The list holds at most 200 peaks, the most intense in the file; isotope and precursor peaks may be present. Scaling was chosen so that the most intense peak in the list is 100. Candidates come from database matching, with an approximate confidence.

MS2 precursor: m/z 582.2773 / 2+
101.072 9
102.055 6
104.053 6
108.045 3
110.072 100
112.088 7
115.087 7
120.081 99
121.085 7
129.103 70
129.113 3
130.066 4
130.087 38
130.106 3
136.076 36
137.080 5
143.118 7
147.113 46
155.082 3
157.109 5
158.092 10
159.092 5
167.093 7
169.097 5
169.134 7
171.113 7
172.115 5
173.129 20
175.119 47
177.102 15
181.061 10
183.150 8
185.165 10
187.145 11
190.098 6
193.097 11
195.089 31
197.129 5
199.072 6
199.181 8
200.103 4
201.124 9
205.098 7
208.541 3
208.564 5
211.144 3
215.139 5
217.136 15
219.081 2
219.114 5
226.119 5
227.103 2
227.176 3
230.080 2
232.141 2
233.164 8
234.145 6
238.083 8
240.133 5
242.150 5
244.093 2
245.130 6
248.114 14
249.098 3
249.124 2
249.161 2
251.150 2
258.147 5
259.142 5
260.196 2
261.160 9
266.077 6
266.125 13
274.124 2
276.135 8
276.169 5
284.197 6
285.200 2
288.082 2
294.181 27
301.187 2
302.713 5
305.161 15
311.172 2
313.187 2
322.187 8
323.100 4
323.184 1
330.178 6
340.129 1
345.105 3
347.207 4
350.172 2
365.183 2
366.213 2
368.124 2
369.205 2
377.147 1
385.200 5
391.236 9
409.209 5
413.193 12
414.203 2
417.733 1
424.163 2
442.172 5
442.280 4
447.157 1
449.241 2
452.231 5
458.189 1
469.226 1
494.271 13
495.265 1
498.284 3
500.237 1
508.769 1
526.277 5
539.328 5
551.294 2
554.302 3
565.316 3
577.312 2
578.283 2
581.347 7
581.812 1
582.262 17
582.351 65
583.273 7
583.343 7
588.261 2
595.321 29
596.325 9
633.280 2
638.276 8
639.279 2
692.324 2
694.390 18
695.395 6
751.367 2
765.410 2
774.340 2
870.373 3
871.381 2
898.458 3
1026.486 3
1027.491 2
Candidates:
1) HGAFIGGDDFK (99%)
Mods: none
Elemental formula: C53H74N14O16
Monoisotopic mass: 1162.5407 Da
Share of listed intensity explained: 41%
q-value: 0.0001
Protein match: inositol-3-phosphate synthase (inl, Q1K6Y9)
Organism: Neurospora crassa
Peak identities: [(110.072, "Imm-H"), (120.081, "Imm-F"), (121.085, "Imm-F isotope"), (129.103, "y1-H2O"), (130.087, "y1-NH3"), (147.113, "y1"), (167.093, "a2"), (195.089, "b2"), (248.114, "b3-H2O"), (266.125, "b3"), (276.135, "int GAF"), (276.169, "y2-H2O"), (288.082, "int GDD"), (294.181, "y2"), (345.105, "int GGDD"), (385.200, "a4"), (409.209, "y3"), (413.193, "b4"), (498.284, "a5"), (526.277, "b5"), (638.276, "y6"), (639.279, "y6 isotope"), (751.367, "y7"), (870.373, "b9"), (871.381, "b9 isotope"), (1026.486, "y10"), (1027.491, "y10 isotope")]

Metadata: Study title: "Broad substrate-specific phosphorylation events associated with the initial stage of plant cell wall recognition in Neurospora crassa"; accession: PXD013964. Sample source (organism): Neurospora crassa. Proteins were digested with trypsin. Instrument = Q Exactive.